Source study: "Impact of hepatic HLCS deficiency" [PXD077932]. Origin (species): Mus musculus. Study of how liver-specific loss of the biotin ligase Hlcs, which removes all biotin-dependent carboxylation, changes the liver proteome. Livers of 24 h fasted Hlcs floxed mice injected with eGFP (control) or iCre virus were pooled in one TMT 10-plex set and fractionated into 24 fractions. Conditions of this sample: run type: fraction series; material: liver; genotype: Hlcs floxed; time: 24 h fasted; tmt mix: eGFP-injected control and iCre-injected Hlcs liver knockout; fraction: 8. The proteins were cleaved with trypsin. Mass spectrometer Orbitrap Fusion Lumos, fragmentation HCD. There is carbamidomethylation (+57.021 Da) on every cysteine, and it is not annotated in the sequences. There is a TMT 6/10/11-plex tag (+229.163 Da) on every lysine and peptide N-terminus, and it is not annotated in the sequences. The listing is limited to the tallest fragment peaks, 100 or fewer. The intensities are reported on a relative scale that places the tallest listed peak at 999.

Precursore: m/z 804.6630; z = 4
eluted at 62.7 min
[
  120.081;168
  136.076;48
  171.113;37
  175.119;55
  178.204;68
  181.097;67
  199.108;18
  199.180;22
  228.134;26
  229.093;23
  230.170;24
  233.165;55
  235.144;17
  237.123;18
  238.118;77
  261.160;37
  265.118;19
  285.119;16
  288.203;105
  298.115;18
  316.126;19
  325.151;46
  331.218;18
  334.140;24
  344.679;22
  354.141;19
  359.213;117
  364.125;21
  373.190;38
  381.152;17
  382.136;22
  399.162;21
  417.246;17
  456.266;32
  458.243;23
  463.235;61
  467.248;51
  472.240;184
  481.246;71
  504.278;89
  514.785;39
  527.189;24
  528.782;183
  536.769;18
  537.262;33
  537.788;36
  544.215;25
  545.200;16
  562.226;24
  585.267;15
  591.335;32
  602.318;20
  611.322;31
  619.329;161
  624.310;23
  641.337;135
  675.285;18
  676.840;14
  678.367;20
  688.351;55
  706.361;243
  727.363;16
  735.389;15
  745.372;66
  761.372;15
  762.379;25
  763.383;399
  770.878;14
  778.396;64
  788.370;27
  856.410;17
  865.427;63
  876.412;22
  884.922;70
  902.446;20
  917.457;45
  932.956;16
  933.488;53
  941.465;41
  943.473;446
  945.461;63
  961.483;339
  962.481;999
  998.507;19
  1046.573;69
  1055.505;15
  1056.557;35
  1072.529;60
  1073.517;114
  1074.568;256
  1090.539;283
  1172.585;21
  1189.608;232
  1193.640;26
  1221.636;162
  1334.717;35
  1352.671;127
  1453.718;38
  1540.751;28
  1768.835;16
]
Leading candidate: EPYSGPTLFLLGGNSTYVQPSHHSEIR, 99%
Modifications: only the fixed ones; Chemical formula: C142[13C]4H220N37[15N]O44; Calculated monoisotopic mass: 3214.6250 Da; Error: -0.7 ppm; Intensity explained: 81%; Bonds covered: 24 of 26; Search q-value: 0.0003; Species: Mus musculus; Measured neutral mass: 3214.623 Da
Explained peaks:
175.119: y_1
288.203: y_2
417.246: y_3
504.278: y_4
641.337: y_5
778.396: y_6
865.427: y_7
962.481: y_8
1090.539: y_9
1189.608: y_10
1352.671: y_11
676.840: y_11^2+
1453.718: y_12
727.363: y_12^2+
1540.751: y_13
770.878: y_13^2+
856.410: y_15^2+
1768.835: y_16
884.922: y_16^2+
941.465: y_17^2+
359.213: b_1
456.266: b_2
619.329: b_3
706.361: b_4
763.383: b_5
961.483: b_7
1074.568: b_8
1221.636: b_9
1334.717: b_10
624.310: y_5-NH3
761.372: y_6-NH3
945.461: y_8-NH3
1072.529: y_9-H2O
1073.517: y_9-NH3
536.769: y_9-H2O^2+
537.262: y_9-NH3^2+
1172.585: y_10-NH3
876.412: y_16-NH3^2+
932.956: y_17-NH3^2+
688.351: b_4-H2O
745.372: b_5-H2O
943.473: b_7-H2O
1056.557: b_8-H2O
331.218: a_1
591.335: a_3
678.367: a_4
735.389: a_5
933.488: a_7
1046.573: a_8
1193.640: a_9
171.113: int. LG
181.097: int. PT-H2O
199.108: int. PT
228.134: int. VQ
229.093: int. GGN
233.165: int. LF-CO
237.123: int. TY-CO
261.160: int. LF
265.118: int. TY
316.126: int. GGNS
354.141: int. HSE
675.285: int. PSHHSE
120.081: F immonium
136.076: Y immonium
230.170: tag ion